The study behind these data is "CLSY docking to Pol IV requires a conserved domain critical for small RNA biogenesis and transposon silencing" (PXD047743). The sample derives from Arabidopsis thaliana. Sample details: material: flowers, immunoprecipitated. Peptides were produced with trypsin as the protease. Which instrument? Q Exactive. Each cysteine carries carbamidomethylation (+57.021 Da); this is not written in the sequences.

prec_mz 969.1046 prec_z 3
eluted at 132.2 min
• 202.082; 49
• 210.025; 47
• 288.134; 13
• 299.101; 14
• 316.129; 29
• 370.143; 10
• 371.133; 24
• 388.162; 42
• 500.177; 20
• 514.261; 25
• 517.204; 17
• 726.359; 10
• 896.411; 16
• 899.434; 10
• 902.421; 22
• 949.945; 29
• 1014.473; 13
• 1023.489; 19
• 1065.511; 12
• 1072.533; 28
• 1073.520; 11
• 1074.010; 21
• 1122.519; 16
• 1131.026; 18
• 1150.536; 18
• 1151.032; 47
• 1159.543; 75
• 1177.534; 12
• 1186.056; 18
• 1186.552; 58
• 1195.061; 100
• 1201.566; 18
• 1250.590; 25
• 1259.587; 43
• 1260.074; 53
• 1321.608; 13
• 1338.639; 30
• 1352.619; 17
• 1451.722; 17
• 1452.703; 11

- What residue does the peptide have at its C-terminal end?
  Lysine [K].

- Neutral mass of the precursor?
  That works out to 2904.292 Da: (m/z − 1.00728) × 3.

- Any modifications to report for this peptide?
  No modification to report.

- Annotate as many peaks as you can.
  514.261 = y4, 902.421 = y7 +HNH, 1072.533 = y9 +GL, 1201.566 = y10 +E, 1338.639 = y11 +H, 1451.722 = y12 +L, 726.359 = y12^2, 899.434 = y15^2 +CSV, 949.945 = y16^2 +T, 1023.489 = y17^2 +F, 1074.010 = y18^2 +T, 1131.026 = y19^2 +N, 1159.543 = y20^2 +G, 1195.061 = y21^2 +A, 1259.587 = y22^2 +E, 1352.619 = y23^2 +W, 202.082 = b2 +SN, 388.162 = b3 +W, 517.204 = b4 +E, 1321.608 = y11-17, 1014.473 = y17-18^2, 1065.511 = y18-17^2, 1122.519 = y19-17^2, 1150.536 = y20-18^2, 1151.032 = y20-17^2, 1186.056 = y21-18^2, 1186.552 = y21-17^2, 1250.590 = y22-18^2, 371.133 = b3-17, 500.177 = b4-17, 288.134 = WE-28 internal, 316.129 = WE internal

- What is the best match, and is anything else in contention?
  SNWEAGNTFTCSVLHEGLHNHHTEK (confidence 99%)

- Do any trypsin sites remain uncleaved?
  It has none.